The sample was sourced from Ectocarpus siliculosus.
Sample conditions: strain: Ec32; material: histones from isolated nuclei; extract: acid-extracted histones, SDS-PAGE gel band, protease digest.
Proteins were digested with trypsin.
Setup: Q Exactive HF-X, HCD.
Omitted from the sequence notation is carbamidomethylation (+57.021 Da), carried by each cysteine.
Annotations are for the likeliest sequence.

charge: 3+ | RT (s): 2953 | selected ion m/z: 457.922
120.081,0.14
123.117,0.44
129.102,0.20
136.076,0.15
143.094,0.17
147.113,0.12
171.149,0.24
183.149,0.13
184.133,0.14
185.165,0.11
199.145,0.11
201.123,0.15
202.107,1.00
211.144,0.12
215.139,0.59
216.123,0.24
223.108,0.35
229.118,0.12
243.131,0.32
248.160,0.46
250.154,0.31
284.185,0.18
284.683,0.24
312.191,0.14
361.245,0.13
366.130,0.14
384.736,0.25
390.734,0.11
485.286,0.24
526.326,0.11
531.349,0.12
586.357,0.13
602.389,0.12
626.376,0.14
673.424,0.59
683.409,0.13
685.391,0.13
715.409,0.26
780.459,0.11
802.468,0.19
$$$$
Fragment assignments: 147.113 -> y1 +K, 586.357 -> y5, 683.409 -> y6 +P, 780.459 -> y7 +P, 390.734 -> y7^2, 366.130 -> b3 +SYD, 129.102 -> y1-H2O, 223.108 -> a2, 136.076 -> Imm-Y
Best hit: SYDILPPPVDKK
Assignment confidence: very likely, 90%
Elemental formula: C64H102N14O19; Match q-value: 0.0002; Protein's organism: Ectocarpus siliculosus; Measured neutral mass: 1370.744 Da; Order not shown by the fragments: S1-D3, P8-K11
Another precursor seems to contribute: LEAAGLTLK (2+, m/z 458.28): 361.245 -> y3, 531.349 -> y5, 602.389 -> y6, 673.424 -> y7, 802.468 -> y8